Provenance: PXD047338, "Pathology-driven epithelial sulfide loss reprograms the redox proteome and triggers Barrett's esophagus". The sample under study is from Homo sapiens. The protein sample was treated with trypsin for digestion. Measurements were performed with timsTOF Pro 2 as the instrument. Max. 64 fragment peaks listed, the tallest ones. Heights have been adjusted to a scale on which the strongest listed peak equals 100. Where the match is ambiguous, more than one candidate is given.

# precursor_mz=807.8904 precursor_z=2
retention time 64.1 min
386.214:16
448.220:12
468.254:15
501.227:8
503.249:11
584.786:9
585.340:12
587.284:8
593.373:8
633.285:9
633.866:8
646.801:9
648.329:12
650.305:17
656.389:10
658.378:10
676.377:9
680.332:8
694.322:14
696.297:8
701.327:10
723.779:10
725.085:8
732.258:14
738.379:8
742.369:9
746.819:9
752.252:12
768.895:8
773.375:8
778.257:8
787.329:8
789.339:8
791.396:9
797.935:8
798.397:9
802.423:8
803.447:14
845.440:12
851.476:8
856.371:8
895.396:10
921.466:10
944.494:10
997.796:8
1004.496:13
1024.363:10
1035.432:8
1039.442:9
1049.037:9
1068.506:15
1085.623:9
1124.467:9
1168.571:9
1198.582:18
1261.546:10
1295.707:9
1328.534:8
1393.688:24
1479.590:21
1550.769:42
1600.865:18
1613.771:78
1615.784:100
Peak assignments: 448.220 is b(4)+; 648.329 is y(12)++; 694.322 is b(6)+; 895.396 is b(9)+; 921.466 is y(9)+; 1068.506 is y(10)+
Candidate: YGVQVM[+15.9949]GSGLLAEM[+15.9949]K
Match confidence: 90%
Mass error: -8.1 ppm
Backbone bonds with an ion: 5 of 14
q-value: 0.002
Protein: F-actin-uncapping protein LRRC16A (CARMIL1, Q5VZK9)
Location: 1158-1172
Taxon: Homo sapiens
Neutral mass: 1613.766 Da